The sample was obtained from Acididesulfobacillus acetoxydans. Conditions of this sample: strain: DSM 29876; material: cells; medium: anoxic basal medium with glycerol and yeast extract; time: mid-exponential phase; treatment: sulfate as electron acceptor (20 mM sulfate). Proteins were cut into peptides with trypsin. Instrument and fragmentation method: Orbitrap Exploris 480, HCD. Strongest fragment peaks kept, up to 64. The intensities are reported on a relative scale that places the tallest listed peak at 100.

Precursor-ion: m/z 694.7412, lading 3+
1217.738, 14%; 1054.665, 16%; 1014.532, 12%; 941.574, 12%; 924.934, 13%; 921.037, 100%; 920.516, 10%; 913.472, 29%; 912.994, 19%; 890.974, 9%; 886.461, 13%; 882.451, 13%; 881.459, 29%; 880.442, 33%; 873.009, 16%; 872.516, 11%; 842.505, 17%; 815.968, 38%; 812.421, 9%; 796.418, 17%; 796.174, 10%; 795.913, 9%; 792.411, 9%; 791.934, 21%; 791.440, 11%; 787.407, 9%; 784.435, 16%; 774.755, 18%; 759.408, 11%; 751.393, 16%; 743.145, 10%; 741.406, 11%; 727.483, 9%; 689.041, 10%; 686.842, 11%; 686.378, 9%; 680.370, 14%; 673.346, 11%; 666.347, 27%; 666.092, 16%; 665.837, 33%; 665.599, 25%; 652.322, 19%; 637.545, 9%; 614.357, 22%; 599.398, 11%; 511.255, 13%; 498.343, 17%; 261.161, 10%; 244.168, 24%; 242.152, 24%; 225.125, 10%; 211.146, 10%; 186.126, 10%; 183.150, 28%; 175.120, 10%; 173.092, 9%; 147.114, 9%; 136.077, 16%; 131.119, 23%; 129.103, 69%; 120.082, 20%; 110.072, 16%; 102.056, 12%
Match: IQPIGQDLYLVDKTPLLR [near certain]
Modified residues: none
Calculated monoisotopic mass: 2081.1885 Da
Precursor error: +6.4 ppm
Matched intensity: 31%
Cleavages seen: 11 of 17
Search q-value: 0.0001
Protein's organism: Acididesulfobacillus acetoxydans
Neutral mass: 2081.202 Da
Fragment ions: {"175.120": "y1", "498.343": "y4", "599.398": "y5", "727.483": "y6", "842.505": "y7", "941.574": "y8", "1054.665": "y9", "1217.738": "y10", "815.968": "y14++", "872.516": "y15++", "921.037": "y16++", "614.357": "y16+++", "242.152": "b2", "225.125": "b2-NH3", "784.435": "b14-NH3++", "511.255": "internal PIGQD", "136.077": "immonium Y"}